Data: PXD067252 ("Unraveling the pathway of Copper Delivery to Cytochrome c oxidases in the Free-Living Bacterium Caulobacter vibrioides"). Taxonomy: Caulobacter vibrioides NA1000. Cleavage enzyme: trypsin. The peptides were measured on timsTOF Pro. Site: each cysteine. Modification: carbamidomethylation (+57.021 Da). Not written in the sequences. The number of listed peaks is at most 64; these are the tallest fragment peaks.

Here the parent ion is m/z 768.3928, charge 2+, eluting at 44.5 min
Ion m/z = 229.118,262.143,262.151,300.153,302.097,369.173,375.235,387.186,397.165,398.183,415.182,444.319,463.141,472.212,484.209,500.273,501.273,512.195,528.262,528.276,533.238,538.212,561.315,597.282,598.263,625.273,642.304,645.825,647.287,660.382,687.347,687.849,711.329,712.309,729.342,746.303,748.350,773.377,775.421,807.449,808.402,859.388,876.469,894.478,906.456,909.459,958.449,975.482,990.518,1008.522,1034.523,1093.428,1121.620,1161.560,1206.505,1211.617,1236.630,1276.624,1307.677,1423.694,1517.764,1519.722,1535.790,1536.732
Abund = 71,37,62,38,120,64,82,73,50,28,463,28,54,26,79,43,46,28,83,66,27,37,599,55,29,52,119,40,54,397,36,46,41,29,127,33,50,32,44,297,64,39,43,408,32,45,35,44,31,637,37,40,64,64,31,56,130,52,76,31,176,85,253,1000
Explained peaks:
y2: 262.15
y3: 375.24
y4: 561.32
y5: 660.38
y6: 807.45
y7: 894.48
y8: 1008.52
y9: 1121.62
y10: 1236.63
y11: 1307.68
b2: 229.12
b3: 300.15
b4: 415.18
b5: 528.26
b6: 642.30
b7: 729.34
b9: 975.48
b10: 1161.56
y7-H2O: 876.47
y8-H2O: 990.52
y11-NH3^2+: 645.83
b4-H2O: 397.17
b6-NH3: 625.27
b7-H2O: 711.33
b7-NH3: 712.31
b8-NH3: 859.39
b9-NH3: 958.45
a4: 387.19
a5: 500.27
precursor: 1535.79
int DAD: 302.10
Leading candidate: IDADLNSFVWLSR (prob. 99%)
Modified residues: none
Theoretical neutral mass: 1534.7780 Da
Mass error: -4.5 ppm
Explained intensity: 64%
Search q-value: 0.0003
Taxon: Caulobacter vibrioides
Residues the ladder does not order: I1-D2, S12-R13